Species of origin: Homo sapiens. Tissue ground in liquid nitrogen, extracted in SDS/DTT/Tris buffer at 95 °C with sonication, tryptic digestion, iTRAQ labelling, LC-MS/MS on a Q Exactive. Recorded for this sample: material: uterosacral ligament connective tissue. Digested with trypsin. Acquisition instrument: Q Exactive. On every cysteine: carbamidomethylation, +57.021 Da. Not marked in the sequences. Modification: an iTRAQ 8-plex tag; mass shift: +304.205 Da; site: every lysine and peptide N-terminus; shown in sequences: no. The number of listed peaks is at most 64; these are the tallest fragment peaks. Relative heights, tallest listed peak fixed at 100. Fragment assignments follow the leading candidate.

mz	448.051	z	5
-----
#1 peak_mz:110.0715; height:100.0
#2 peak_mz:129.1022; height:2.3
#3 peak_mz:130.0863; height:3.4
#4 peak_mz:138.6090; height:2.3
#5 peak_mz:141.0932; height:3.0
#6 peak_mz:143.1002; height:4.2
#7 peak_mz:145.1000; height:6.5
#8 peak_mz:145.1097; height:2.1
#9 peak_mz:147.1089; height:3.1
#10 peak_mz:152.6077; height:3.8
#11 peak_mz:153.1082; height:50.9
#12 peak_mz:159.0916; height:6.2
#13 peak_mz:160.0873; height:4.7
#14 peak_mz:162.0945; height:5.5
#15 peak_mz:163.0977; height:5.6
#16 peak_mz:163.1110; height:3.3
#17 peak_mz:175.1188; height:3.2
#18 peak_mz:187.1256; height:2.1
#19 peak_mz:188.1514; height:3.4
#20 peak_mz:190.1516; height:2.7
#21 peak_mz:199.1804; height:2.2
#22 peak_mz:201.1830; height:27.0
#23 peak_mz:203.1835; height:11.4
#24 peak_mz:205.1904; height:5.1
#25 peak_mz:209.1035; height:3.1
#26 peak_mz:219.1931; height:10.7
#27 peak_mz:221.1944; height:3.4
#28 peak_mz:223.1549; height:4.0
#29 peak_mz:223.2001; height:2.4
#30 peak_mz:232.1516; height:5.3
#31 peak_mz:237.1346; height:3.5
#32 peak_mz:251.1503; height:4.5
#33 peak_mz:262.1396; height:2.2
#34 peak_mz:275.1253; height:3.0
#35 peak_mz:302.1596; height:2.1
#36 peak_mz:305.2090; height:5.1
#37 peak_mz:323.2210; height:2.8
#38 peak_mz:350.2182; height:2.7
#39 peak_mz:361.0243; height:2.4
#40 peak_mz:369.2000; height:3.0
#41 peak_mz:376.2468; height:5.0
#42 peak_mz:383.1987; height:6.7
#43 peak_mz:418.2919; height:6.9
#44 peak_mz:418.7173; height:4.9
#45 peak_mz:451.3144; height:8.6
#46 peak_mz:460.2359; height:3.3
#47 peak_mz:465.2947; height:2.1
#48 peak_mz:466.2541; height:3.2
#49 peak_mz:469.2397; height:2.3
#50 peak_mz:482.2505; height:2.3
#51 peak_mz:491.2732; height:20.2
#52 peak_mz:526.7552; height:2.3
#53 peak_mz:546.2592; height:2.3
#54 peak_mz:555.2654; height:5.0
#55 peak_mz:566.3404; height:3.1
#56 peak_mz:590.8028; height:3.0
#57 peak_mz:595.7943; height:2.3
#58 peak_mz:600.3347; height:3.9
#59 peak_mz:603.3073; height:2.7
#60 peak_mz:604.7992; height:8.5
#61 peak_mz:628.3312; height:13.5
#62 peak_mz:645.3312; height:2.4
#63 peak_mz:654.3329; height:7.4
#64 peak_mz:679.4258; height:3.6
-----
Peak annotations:
y1 +K	451.3144
y2 +D	566.3404
y3 +I	679.4258
b1 +A	376.2468
b2 +D	491.2732
b3 +H	628.3312
b4++ +H	383.1987
b5++ +A	418.7173
b6++ +T	469.2397
b7++ +N(deam)	526.7552
b8++ +G	555.2654
b9++ +V	604.7992
b10++ +V	654.3329
b11+++ +H	482.2505
b6-H2O++	460.2359
b8-H2O++	546.2592
b9-H2O++	595.7943
b10-H2O++	645.3312
a3	600.3347
HA internal	209.1035
HL-CO internal	223.1549
VH internal	237.1346
HL internal	251.1503
HH internal	275.1253
VHL internal	350.2182
H immonium	110.0715
tag ion	305.2090
Putative peptide: ADHHATN(deam)GVVHLIDK (prob. 98%)
Molecular formula: C84[13C]14H158N28[15N]2O29
Explained intensity: 52%
Bonds covered: 14 of 14
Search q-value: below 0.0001
Protein: Transforming growth factor-beta-induced protein ig-h3 (TGFBI, Q15582)
Protein positions: 220-234
Residues the ladder does not order: none